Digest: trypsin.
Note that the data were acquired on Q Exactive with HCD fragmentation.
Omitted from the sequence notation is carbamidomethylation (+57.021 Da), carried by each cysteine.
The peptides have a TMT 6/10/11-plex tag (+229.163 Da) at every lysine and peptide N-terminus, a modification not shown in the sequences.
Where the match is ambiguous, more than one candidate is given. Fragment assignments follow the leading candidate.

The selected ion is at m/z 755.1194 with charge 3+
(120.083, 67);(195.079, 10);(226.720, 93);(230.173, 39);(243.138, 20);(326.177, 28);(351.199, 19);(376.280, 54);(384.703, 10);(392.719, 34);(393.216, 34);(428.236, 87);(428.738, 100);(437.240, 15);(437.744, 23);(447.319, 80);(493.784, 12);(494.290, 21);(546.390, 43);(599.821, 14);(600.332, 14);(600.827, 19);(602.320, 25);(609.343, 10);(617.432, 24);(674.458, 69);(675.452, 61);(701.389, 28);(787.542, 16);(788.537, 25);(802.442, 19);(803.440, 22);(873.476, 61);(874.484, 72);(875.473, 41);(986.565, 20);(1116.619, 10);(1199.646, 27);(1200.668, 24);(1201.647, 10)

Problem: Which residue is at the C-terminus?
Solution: Lysine (K)

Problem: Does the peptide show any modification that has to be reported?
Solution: None to report.

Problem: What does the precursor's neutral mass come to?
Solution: Evaluating 3 × (m/z − 1.00728) gives 2262.336 Da.

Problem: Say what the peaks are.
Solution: y1 +K = 376.280 | y2 +A = 447.319 | y3 +V = 546.390 | y4 +A = 617.432 | y5 +G = 674.458 | y6 +L = 787.542 | b4 = 602.320 | b5 +V = 701.389 | b6 +T = 802.442 | b7 +A = 873.476 | b8 +L = 986.565 | b10-NH3 = 1199.646 | Imm-F = 120.083 | cleaved tag = 230.173 | y5 isotope = 675.452 | b10-NH3 isotope = 1200.668

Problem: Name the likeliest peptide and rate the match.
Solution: GSNNVTALETFLLGAVAK
Confidence: 99%

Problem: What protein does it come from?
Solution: Peroxisomal nicotinamide adenine dinucleotide carrier (PXN, O04200), residues 225 to 242; the same sequence is also encoded elsewhere (other genes: 1).